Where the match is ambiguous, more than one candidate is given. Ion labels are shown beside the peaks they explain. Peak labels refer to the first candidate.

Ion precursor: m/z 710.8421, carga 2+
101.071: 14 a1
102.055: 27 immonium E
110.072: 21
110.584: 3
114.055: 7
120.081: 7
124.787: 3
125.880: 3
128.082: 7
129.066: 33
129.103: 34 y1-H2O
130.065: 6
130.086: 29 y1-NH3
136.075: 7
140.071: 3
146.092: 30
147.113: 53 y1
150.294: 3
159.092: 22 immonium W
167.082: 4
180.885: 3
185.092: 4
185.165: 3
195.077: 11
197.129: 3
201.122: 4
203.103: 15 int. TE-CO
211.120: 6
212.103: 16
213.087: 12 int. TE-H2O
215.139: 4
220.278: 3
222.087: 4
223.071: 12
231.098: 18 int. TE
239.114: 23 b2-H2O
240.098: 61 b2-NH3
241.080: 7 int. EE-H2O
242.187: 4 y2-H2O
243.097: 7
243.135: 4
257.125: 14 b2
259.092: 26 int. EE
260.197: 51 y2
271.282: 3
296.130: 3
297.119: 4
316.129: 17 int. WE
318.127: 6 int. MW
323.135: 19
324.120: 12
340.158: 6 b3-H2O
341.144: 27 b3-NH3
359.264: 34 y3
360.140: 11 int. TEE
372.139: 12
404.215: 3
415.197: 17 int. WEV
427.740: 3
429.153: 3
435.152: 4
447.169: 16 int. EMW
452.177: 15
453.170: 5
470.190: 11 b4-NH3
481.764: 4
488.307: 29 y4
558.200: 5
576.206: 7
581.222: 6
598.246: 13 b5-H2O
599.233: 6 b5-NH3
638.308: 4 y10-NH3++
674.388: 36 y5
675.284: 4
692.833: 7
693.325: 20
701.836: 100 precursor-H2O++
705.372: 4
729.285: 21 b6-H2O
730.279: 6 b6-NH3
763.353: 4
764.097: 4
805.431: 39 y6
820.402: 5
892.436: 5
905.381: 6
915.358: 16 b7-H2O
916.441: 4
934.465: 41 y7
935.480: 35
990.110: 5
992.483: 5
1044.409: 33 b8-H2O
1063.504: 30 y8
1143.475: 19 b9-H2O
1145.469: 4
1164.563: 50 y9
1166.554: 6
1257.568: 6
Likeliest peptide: QQTEEMWEVLK
Confidence: firm
Mods: none
Calculated mass: 1419.6704 Da
Cleavages seen: 9 of 10
Protein: Di-N-acetylchitobiase (CTBS, Q01459)
Species: Homo sapiens

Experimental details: The sample was obtained from Homo sapiens. Recorded for this sample: method: Q Exactive, LC-MS/MS. Proteolysis was carried out with trypsin. Fragmentation was carried out by HCD.